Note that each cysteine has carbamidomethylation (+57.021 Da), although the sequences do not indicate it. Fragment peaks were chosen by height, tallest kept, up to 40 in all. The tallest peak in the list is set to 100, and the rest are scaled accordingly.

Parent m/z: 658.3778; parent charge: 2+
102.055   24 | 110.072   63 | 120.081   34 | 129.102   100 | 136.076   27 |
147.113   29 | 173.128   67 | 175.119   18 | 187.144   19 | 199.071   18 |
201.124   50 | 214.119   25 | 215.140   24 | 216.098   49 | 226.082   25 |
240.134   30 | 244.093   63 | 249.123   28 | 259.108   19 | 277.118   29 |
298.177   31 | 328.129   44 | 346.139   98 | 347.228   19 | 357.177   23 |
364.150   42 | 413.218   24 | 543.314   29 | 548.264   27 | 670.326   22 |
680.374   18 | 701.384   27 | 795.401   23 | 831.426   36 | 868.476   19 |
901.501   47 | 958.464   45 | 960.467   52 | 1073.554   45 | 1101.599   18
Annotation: y1-H2O (129.102), y1 (147.113), a2 (187.144), b2 (215.140), b3-H2O (298.177), y5 (543.314), y7 (701.384), y9 (901.501)
Top hit: ITTVSLSAPDALK [90%]
Mods: none | Error: +1.2 ppm | Share of listed intensity explained: 21% | Bonds covered: 5 of 12 | Species: Homo sapiens | Order not shown by the fragments: I1-T2, T3-V4, S5-L6, S7-A8, P9-L12

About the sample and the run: organism=Homo sapiens. Proteins were subjected to digestion with trypsin. The instrument in this experiment was Q Exactive HF; ions were fragmented by HCD.